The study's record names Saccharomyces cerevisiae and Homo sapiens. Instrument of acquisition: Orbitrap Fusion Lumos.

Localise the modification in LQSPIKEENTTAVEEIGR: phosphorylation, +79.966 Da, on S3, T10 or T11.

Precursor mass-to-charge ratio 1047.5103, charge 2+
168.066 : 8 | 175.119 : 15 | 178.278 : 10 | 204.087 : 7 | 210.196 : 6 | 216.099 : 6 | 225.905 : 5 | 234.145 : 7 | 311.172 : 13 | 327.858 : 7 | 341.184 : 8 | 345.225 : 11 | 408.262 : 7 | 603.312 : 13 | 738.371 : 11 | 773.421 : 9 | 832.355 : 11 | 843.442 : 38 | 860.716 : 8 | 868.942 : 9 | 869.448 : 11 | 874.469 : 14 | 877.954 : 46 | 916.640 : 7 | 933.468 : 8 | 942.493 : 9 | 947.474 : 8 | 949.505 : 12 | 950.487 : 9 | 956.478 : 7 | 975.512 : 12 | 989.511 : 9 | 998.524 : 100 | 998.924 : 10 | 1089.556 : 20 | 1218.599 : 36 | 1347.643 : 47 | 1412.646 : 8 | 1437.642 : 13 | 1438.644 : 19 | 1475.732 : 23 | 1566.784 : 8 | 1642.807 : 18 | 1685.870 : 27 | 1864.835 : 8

The modification is on S3: LQS[Phospho]PIKEENTTAVEEIGR. A fit to y15++ at 843.442, y11 at 1218.599 and y12 at 1347.643 is obtained with S3 and not with T10. With the modification on S3 there is a fit to y15++ at 843.442, y11 at 1218.599 and y12 at 1347.643; with it on T11 there is not.

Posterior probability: 0.99
Peak labels:
175.119  y1
216.099  internal NT
311.172  b3-H3PO4
345.225  y3
603.312  y5
738.371  y13++
773.421  y7
843.442  y15++
874.469  y8
877.954  y16-H3PO4++
975.512  y9
998.524  precursor-H3PO4++
1089.556  y10
1218.599  y11
1347.643  y12
1475.732  y13
1685.870  y15